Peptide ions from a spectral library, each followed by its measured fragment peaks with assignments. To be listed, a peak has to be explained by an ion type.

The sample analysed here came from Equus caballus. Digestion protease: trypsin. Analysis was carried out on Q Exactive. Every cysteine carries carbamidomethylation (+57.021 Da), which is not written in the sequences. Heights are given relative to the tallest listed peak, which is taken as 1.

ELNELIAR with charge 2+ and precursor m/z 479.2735
715.4106 = 0.69 "y6"
697.3998 = 0.15 "y6-H2O"
359.2406 = 0.73 "y3"
357.1763 = 0.08 "b3"
342.2141 = 0.09 "y3-NH3"
339.1670 = 0.12 "b3-H2O"
246.1564 = 0.65 "y2"
243.1343 = 0.17 "b2"
229.1298 = 0.24 "y2-NH3"
228.1345 = 0.05 "int. LN"
225.1237 = 0.30 "b2-H2O"
215.1394 = 1.00 "a2"
200.1399 = 0.07 "int. LN-CO"
185.1286 = 0.05 "int. IA"
175.1193 = 0.63 "y1"
158.0927 = 0.13 "y1-NH3"
157.1338 = 0.03 "int. IA-CO"
157.1085 = 0.02 "y1-H2O"
112.0875 = 0.04 "R-NH3 immonium"
102.0556 = 0.66 "a1"
Assignment confidence: 98%

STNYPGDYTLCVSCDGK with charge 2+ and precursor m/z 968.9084
1471.6227 = 1.00 "y13"
1374.5599 = 0.30 "y12"
1202.5148 = 0.31 "y10"
1039.4541 = 0.32 "y9"
938.4070 = 0.36 "y8"
825.3233 = 0.58 "y7"
736.3090 = 0.27 "y13^2"
665.2944 = 0.25 "y6"
566.2240 = 0.69 "y5"
479.1927 = 0.29 "y4"
303.1302 = 0.76 "b3"
285.1192 = 0.60 "b3-H2O"
270.1083 = 0.53 "int. PGD"
204.1345 = 0.37 "y2"
189.0875 = 0.16 "b2"
171.0767 = 0.60 "b2-H2O"
136.0759 = 0.43 "Y immonium"
Assignment confidence: 99%

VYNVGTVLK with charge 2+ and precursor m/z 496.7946
893.5084 = 0.05 "y8"
730.4465 = 0.13 "y7"
713.4193 = 0.03 "y7-NH3"
616.4039 = 0.05 "y6"
517.3353 = 0.12 "y5"
499.3262 = 0.02 "y5-H2O"
460.3125 = 0.03 "y4"
377.1823 = 0.04 "b3"
372.1881 = 0.05 "int. NVGT"
359.2661 = 0.04 "y3"
278.1137 = 0.05 "int. YN"
271.1404 = 0.02 "int. NVG"
263.1394 = 0.07 "b2"
260.1971 = 0.09 "y2"
258.1450 = 0.08 "int. VGT"
242.1869 = 0.02 "y2-H2O"
240.1343 = 0.12 "int. VGT-H2O"
235.1443 = 0.37 "a2"
214.1189 = 0.09 "int. NV"
201.1236 = 0.02 "int. TV"
186.1240 = 0.08 "int. NV-CO"
147.1129 = 0.15 "y1"
136.0759 = 1.00 "Y immonium"
130.0865 = 0.08 "y1-NH3"
129.1025 = 0.15 "y1-H2O"
Assignment confidence: 99%